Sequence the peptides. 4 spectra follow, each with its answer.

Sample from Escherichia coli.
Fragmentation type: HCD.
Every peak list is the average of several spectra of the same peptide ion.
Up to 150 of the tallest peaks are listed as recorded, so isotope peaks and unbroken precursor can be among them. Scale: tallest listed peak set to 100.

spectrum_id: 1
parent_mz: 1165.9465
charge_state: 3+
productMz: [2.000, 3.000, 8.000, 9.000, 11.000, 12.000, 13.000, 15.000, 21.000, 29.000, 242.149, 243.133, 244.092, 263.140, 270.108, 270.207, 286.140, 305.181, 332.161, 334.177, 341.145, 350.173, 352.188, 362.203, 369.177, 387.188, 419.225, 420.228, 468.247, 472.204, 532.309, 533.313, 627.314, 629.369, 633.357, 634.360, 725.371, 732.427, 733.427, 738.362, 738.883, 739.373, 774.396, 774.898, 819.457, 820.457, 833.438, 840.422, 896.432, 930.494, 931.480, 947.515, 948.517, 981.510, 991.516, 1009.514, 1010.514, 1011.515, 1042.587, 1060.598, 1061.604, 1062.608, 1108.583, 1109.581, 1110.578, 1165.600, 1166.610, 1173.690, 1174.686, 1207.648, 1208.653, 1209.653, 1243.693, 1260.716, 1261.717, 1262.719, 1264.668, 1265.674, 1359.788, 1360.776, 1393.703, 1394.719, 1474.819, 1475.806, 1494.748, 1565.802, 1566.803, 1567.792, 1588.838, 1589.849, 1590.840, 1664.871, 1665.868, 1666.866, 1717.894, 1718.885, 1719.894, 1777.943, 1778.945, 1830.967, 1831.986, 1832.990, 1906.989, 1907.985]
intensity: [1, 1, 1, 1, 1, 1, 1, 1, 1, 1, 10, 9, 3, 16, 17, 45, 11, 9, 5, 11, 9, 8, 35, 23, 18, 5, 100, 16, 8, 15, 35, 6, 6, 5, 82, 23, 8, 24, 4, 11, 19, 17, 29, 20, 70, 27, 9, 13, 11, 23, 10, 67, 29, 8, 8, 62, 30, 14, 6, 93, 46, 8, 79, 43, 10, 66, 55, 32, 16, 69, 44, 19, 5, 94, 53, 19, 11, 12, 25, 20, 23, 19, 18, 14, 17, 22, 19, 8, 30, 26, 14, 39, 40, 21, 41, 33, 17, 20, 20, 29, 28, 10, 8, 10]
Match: GIMLDHATGIVVGETAVIEN[Deamidated]DVSILQSVTLGGTGK
Probability correct: 0.99
Also possible: nothing close
Source protein: Serine acetyltransferase (cysE, P0A9D4); Stretches of unproven order: G1-A7, T8-G9, T33-K35
Assigned peaks:
ion	m/z
LQ internal	242.149
IE internal	243.133
VGE internal	286.140
y3	305.181
y4	362.203
VGET internal	387.188
y5	419.225
y5 iso1	420.228
y6	532.309
y6 iso1	533.313
y7	633.357
y7 iso1	634.360
y8	732.427
y8 iso1	733.427
b7	738.362
b15-H2O++	738.883
b15-H2O++ iso1	739.373
b16-H2O++	774.396
b16-H2O++ iso1	774.898
y9	819.457
y9 iso1	820.457
b9	896.432
y10-NH3	930.494
y10	947.515
y10 iso1	948.517
a10	981.510
b10-H2O	991.516
b10	1009.514
b10 iso1	1010.514
b10 iso2	1011.515
y11-H2O	1042.587
y11	1060.598
y11 iso1	1061.604
y11 iso2	1062.608
b11	1108.583
b11 iso1	1109.581
b11 iso2	1110.578
y12	1173.690
y12 iso1	1174.686
b12	1207.648
b12 iso1	1208.653
b12 iso2	1209.653
y13-NH3	1243.693
y13	1260.716
y13 iso1	1261.717
y13 iso2	1262.719
b13	1264.668
b13 iso1	1265.674
y14	1359.788
y14 iso1	1360.776
b14	1393.703
b14 iso1	1394.719
y15	1474.819
y15 iso1	1475.806
b15	1494.748
b16	1565.802
b16 iso1	1566.803
b16 iso2	1567.792
y32-H2O++	1588.838
b17	1664.871
b17 iso1	1665.868
b17 iso2	1666.866
b18	1777.943
b18 iso1	1778.945
b19	1906.989
b19 iso1	1907.985

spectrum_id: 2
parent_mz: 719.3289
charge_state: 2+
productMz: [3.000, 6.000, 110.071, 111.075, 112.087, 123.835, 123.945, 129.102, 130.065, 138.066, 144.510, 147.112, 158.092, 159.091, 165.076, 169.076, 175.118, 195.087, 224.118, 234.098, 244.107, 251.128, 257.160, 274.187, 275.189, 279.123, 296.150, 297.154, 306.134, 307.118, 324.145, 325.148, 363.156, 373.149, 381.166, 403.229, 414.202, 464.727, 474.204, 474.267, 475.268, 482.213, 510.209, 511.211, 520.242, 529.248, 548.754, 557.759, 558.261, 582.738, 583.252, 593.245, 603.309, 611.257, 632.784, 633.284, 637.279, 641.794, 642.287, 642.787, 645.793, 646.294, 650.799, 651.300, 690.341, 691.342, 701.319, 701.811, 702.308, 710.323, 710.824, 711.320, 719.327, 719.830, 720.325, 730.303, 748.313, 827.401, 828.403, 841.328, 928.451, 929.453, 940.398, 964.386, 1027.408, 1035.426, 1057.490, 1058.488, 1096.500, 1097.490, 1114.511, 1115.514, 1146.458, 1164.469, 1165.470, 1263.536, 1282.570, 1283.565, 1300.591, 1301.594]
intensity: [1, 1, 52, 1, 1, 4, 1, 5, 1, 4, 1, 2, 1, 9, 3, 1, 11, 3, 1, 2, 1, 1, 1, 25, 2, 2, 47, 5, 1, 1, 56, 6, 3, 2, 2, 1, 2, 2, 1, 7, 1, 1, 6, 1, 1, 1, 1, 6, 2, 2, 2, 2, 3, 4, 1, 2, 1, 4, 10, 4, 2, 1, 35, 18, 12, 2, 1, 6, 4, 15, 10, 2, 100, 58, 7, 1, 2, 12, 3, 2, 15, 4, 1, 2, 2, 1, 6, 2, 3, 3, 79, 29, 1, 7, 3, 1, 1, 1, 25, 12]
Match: HWGETHSEAEVR
Probability correct: 0.99
Also possible: nothing close
Source protein: Membrane-bound lytic murein transglycosylase A (mltA, P0A935); Stretches of unproven order: none
Assigned peaks:
ion	m/z
imm. H	110.071
imm. H iso1	111.075
imm. R-NH3	112.087
y1-NH3	158.092
imm. W	159.091
y1	175.118
WG internal	244.107
y2-NH3	257.160
y2	274.187
y2 iso1	275.189
a2	296.150
a2 iso1	297.154
b2-H2O	306.134
b2	324.145
b2 iso1	325.148
b3-H2O	363.156
WGE internal	373.149
b3	381.166
y3	403.229
y7++	414.202
y8++	464.727
WGET internal	474.204
y4	474.267
y4 iso1	475.268
a4	482.213
b4	510.209
b4 iso1	511.211
y9-H2O++	520.242
y9++	529.248
y10-H2O++	548.754
y10++	557.759
y10++ iso1	558.261
b10++	582.738
b5-H2O	593.245
y5	603.309
b5	611.257
y11-H2O++	641.794
y11-NH3++	642.287
y11-NH3++ iso1	642.787
y11++	650.799
y11++ iso1	651.300
y6	690.341
y6 iso1	691.342
p-H2O++	710.323
p-H2O++ iso1	710.824
p-H2O++ iso2	711.320
p++	719.327
p++ iso1	719.830
a6	720.325
b6-H2O	730.303
b6	748.313
y7	827.401
y7 iso1	828.403
y8	928.451
y8 iso1	929.453
b8	964.386
b9	1035.426
y9	1057.490
y9 iso1	1058.488
y10-H2O	1096.500
y10-H2O iso1	1097.490
y10	1114.511
y10 iso1	1115.514
b10-H2O	1146.458
b10	1164.469
b10 iso1	1165.470
b11	1263.536
y11-H2O	1282.570
y11-NH3	1283.565
y11	1300.591
y11 iso1	1301.594

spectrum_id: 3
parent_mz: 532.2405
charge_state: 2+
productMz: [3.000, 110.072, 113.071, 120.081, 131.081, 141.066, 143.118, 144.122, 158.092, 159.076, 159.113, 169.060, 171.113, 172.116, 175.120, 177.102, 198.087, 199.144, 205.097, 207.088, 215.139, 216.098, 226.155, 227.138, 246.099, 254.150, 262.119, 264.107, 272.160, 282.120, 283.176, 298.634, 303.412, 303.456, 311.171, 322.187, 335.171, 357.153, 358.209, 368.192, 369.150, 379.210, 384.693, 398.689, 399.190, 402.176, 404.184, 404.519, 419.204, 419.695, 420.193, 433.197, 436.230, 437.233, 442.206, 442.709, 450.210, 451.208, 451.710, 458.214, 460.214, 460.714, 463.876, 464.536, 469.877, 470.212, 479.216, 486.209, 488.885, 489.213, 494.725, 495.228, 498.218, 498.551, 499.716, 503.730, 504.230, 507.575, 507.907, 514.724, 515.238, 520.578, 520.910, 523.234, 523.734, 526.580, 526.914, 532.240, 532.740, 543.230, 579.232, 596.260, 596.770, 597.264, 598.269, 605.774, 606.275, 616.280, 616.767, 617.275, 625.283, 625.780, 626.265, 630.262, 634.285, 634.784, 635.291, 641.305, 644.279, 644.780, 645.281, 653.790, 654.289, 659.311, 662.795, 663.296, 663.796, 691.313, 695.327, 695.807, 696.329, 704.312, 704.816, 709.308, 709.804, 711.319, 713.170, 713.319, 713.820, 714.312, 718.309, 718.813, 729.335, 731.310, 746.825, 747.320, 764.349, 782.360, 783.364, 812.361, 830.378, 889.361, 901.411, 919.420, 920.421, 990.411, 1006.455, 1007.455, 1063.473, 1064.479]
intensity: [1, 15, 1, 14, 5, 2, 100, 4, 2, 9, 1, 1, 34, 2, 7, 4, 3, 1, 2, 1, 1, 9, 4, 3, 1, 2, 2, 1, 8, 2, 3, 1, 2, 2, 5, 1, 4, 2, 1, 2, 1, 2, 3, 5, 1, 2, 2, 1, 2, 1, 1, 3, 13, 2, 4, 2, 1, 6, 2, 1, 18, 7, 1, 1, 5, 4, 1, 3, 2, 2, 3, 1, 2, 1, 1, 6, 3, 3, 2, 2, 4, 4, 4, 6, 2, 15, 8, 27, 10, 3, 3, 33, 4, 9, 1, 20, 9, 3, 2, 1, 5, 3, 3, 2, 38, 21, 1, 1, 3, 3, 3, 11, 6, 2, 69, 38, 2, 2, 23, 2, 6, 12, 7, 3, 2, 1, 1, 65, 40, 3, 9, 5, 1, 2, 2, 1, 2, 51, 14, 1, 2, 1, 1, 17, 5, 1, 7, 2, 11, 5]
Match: GSHSVC[Carbamidomethyl]GGFR
Probability correct: 0.99
Also possible: nothing close
Stretches of unproven order: none
Assigned peaks:
ion	m/z
imm. H	110.072
imm. F	120.081
y1-NH3	158.092
y1	175.120
GGF internal	262.119
b3-H2O	264.107
b3	282.120
y5++	298.634
y2	322.187
b4	369.150
y3	379.210
y4-NH3	419.204
y4	436.230
y4 iso1	437.233
b5-H2O	450.210
y8-H2O++	451.208
y8-H2O++ iso1	451.710
y8++	460.214
y8++ iso1	460.714
y9-H2O++	494.725
y9-H2O++ iso1	495.228
y9++	503.730
y9++ iso1	504.230
p-H2O++	523.234
p-H2O++ iso1	523.734
p++	532.240
p++ iso1	532.740
y5-NH3	579.232
y5	596.260
y5 iso1	597.264
y5 iso2	598.269
y6	695.327
y6 iso1	696.329
y7-H2O	764.349
y7	782.360
y7 iso1	783.364
b9	889.361
y8-H2O	901.411
y8	919.420
y8 iso1	920.421
y9	1006.455
y9 iso1	1007.455
p	1063.473
p iso1	1064.479

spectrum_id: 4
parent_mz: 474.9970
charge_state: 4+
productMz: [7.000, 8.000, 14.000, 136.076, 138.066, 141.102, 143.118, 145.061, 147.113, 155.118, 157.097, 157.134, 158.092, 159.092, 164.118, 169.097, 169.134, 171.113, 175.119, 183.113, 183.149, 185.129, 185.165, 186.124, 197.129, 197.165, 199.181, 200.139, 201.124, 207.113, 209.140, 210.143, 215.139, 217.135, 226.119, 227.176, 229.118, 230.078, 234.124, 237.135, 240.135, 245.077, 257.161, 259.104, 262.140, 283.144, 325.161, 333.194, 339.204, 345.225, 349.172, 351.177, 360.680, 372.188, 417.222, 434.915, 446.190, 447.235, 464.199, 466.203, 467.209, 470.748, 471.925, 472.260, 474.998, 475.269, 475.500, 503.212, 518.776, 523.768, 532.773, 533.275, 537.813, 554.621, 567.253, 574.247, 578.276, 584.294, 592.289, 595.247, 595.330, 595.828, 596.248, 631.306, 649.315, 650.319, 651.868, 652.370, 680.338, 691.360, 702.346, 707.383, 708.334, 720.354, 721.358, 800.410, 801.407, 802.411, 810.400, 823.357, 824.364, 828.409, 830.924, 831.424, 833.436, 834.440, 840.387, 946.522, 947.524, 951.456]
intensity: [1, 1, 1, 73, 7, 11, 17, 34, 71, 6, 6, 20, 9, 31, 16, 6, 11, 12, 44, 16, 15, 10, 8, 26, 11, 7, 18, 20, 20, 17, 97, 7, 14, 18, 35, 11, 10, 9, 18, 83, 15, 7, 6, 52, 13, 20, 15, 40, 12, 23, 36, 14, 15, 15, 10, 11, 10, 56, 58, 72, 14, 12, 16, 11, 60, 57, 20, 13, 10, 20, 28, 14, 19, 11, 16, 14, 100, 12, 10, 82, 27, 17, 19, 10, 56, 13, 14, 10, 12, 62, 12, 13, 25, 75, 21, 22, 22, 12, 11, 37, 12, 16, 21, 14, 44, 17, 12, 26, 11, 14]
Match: HVGGDELDKLLAGKDSDK
Probability correct: 0.99
Also possible: nothing close
Source protein: Phosphate-specific transport system accessory protein PhoU (phoU, P0A9K7); Stretches of unproven order: H1-V2
Assigned peaks:
ion	m/z
y1	147.113
VG internal	157.097
LA-CO internal	157.134
LA internal	185.129
GK internal	186.124
LL-CO internal	199.181
LD-CO internal	201.124
a2	209.140
a2 iso1	210.143
LL internal	227.176
LD internal	229.118
GGD internal	230.078
b2	237.135
DE internal	245.077
AGK internal	257.161
y2	262.140
y6++	325.161
y3	349.172
b4	351.177
y7++	360.680
AGKD internal	372.188
y8++	417.222
y12+++	434.915
y4-H2O	446.190
y4	464.199
b5	466.203
b5 iso1	467.209
p++++	474.998
b10-H2O++	523.768
b10++	532.773
b10++ iso1	533.275
y10++	537.813
a6	567.253
b17+++	584.294
y5	592.289
b6	595.247
y11++	595.330
y11++ iso1	595.828
b6 iso1	596.248
y6-H2O	631.306
y6	649.315
y6 iso1	650.319
y12++	651.868
y12++ iso1	652.370
a7	680.338
y7-H2O	702.346
y13-H2O++	707.383
b7	708.334
y7	720.354
y7 iso1	721.358
b8	823.357
b8 iso1	824.364
y16++	830.924
y16++ iso1	831.424
y8	833.436
y8 iso1	834.440
y9	946.522
y9 iso1	947.524
b9	951.456